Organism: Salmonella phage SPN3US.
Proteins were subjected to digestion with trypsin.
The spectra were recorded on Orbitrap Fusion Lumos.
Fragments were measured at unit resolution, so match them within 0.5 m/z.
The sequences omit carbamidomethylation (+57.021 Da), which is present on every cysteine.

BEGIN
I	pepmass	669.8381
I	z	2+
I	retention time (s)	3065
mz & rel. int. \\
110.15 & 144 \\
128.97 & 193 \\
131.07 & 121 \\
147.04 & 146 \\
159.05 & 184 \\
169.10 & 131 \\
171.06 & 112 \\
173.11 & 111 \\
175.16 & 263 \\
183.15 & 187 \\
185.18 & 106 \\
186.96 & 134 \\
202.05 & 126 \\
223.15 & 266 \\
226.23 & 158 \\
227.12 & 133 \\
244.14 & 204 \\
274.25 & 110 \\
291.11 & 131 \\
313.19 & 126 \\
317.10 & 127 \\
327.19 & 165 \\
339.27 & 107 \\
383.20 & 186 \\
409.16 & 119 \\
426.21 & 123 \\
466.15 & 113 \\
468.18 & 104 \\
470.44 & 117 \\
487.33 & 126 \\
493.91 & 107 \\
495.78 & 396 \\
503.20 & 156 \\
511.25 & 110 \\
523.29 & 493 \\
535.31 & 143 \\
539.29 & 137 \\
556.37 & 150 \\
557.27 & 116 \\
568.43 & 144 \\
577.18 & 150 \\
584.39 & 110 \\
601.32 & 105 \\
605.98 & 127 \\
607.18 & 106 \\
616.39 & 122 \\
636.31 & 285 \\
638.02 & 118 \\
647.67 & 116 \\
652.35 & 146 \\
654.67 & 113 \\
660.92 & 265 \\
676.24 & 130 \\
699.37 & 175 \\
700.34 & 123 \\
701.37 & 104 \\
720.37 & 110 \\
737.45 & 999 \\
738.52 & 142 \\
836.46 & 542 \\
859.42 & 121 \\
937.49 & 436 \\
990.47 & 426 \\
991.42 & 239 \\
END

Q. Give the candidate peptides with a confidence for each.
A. SADQTVTLGQYR (confidence 0.99)

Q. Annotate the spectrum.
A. 131.07 (a2); 159.05 (b2); 175.16 (y1); 466.15 (y3); 503.20 (b5); 523.29 (y4); 636.31 (y5); 660.92 (parent-H2O 2+); 720.37 (y6-NH3); 737.45 (y6); 738.52 (y6 M+1); 836.46 (y7); 937.49 (y8)

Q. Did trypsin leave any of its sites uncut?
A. The peptide contains none.

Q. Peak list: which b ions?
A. b2 and b5.

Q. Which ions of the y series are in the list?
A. y1, y3, y4, y5, y6, y7 and y8.

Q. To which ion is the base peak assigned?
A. The ion at m/z 737.45 is y6, corresponding to the last 6 residues (TLGQYR), charge 1+.